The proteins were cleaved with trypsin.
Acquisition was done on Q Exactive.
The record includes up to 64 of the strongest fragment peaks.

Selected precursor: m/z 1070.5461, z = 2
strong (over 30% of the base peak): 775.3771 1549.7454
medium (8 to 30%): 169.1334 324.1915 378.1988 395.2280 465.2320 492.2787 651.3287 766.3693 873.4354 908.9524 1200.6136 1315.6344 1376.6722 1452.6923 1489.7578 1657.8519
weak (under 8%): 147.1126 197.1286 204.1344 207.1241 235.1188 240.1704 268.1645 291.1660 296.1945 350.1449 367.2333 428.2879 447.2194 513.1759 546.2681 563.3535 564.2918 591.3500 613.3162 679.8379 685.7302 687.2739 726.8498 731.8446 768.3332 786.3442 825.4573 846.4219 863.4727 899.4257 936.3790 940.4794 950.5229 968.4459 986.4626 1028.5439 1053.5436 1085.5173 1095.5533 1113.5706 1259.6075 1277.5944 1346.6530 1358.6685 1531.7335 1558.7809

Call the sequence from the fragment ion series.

Precursor (2+) at m/z 1070.5461: neutral mass 2139.078 Da.

y ladder from the C-terminus, baseline water + proton = 19.018:
y1 147.1126: +128.0948 = K
y2 204.1344: +57.0218 = G
y3 291.1660: +87.0316 = S
y4 378.1988: +87.0328 = S
y5 465.2320: +87.0332 = S
y6 564.2918: +99.0598 = V
y7 651.3287: +87.0369 = S
y9 863.4727: +212.1440 = a mass that would fit L/I + V
y10 950.5229: +87.0502 = S
y11 1113.5706: +163.0477 = Y
y12 1200.6136: +87.0430 = S
y13 1315.6344: +115.0208 = D
y14 1452.6923: +137.0579 = H
y15 1549.7454: +97.0531 = P
Intact peptide (MH+) less the final y ion: 590.34 = a gap, left open

The b-ion series, read from the N-terminus, with a start of 1.007 (one proton):
b 324.1915: +323.1842 = a gap, left open
b 395.2280: +71.0365 = A
b 492.2787: +97.0507 = P
b 591.3500: +99.0713 = V
b 825.4573: +234.1073 = a mass that would fit A + Y, or F + S, or H + P
b 940.4794: +115.0221 = D
b 1277.5944: +337.1150 = a gap, left open
b 1376.6722: +99.0778 = V
b 1489.7578: +113.0856 = L/I

Sequence with mass gaps: [gap 323.1842]APVPHDSYSVLSVSSSGK. Read L as L or I.

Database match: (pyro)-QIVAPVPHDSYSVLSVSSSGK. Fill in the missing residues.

(pyro)-QIV weighs 323.185, for the gap of 323.1842.
Total: 2139.085 Da calculated, 2139.078 Da from the precursor.

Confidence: 99%
Identified fragments: 147.1126 -> y1 +K, 204.1344 -> y2 +G, 291.1660 -> y3 +S, 378.1988 -> y4 +S, 465.2320 -> y5 +S, 564.2918 -> y6 +V, 651.3287 -> y7 +S, 863.4727 -> y9 +VL, 950.5229 -> y10 +S, 1113.5706 -> y11 +Y, 1200.6136 -> y12 +S, 1315.6344 -> y13 +D, 1452.6923 -> y14 +H, 726.8498 -> y14^2+, 1549.7454 -> y15 +P, 775.3771 -> y15^2+, 873.4354 -> y17^2+ +PV, 908.9524 -> y18^2+ +A, 324.1915 -> b3 +(pyro)-QIV, 395.2280 -> b4 +A, 492.2787 -> b5 +P, 591.3500 -> b6 +V, 825.4573 -> b8 +PH, 940.4794 -> b9 +D, 1277.5944 -> b12 +SYS, 1376.6722 -> b13 +V, 1489.7578 -> b14 +L, 447.2194 -> y5-H2O, 1095.5533 -> y11-H2O, 1531.7335 -> y15-H2O, 766.3693 -> y15-H2O^2+, 1259.6075 -> b12-H2O, 1358.6685 -> b13-H2O, 679.8379 -> b13-H2O^2+, 1558.7809 -> b15-H2O, 1657.8519 -> b16-H2O, 197.1286 -> a2, 296.1945 -> a3, 367.2333 -> a4, 563.3535 -> a6, 207.1241 -> internal PH-CO, 235.1188 -> internal PH, 268.1645 -> internal VAP, 350.1449 -> internal PHD, 546.2681 -> internal PVPHD, 687.2739 -> internal PHDSYS